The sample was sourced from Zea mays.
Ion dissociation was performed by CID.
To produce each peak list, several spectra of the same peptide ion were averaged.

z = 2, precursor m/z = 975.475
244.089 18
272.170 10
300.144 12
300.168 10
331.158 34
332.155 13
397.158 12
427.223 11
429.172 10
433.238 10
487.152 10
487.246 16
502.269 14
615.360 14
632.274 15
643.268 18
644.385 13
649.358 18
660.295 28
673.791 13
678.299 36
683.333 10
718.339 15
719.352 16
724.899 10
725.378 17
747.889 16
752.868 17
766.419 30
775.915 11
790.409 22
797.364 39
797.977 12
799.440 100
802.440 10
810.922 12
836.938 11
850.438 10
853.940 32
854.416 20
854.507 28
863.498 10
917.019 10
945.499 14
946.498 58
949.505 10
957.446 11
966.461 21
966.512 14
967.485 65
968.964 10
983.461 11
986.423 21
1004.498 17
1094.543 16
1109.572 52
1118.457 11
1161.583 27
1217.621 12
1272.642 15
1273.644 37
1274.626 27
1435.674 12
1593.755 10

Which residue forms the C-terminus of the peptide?
Lysine, K.

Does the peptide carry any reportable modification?
Negative.

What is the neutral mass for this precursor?
From (m/z − 1.00728) × 2 we get 1948.935 Da.

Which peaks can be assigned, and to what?
b2 (244.089), int FPS (332.155), b4-NH3 (397.158), y4 (502.269), y5 (615.360), b6-H2O (660.295), b6 (678.299), y11^2 (718.339), y13^2 (797.364), y7 (799.440), y14^2 (853.940), y8 (946.498), p-H2O^2 (966.461), b8-H2O (986.423), y9 (1109.572), y10 (1272.642), y11 (1435.674), y13 (1593.755)

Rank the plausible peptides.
{"DQIGTYYYFPSLAFHK": 0.99}

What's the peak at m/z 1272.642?
At m/z 1272.642 the ion is y10, which denotes the last 10 residues (YYFPSLAFHK), charge 1+.

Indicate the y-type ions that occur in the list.
y4, y5, y7, y8, y9, y10, y11, y13 and y14.